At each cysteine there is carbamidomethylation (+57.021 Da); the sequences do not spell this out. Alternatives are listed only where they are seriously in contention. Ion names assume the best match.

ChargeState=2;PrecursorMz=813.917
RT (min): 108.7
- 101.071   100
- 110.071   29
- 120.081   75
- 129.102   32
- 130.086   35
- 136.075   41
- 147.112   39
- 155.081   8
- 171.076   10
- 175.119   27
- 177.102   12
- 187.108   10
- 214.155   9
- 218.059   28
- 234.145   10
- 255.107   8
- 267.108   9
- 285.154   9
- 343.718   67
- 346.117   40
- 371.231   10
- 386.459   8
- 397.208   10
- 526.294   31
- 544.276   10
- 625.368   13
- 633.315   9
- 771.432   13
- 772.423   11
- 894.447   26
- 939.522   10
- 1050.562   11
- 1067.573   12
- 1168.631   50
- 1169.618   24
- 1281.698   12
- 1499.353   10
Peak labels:
y(1)	147.112
y(4)	526.294
y(5)	625.368
y(8)	939.522
y(9)	1067.573
y(10)	1168.631
y(11)	1281.698
b(2)	218.059
b(3)	346.117
y(1)-18	129.102
y(1)-17	130.086
y(3)-18	371.231
y(9)-17	1050.562
immonium Q	101.071
immonium H	110.071
Suggested sequence: GCQLTQSNLVHEIK
Est. probability: 0.99
Formula: C68H115N21O23S; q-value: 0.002; Precursor neutral mass: 1625.819 Da; Order taken from the database: G1-C2, S7-L9, H11-I13

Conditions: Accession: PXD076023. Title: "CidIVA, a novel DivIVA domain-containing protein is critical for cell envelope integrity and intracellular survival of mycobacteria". Experimental condition: organism: Mycobacterium smegmatis; material: cell lysate immunoprecipitate; treatment: anti-FLAG pull-down; time: 12 h growth. Proteins were subjected to digestion with trypsin. Spectra were recorded on orbitrap using HCD fragmentation.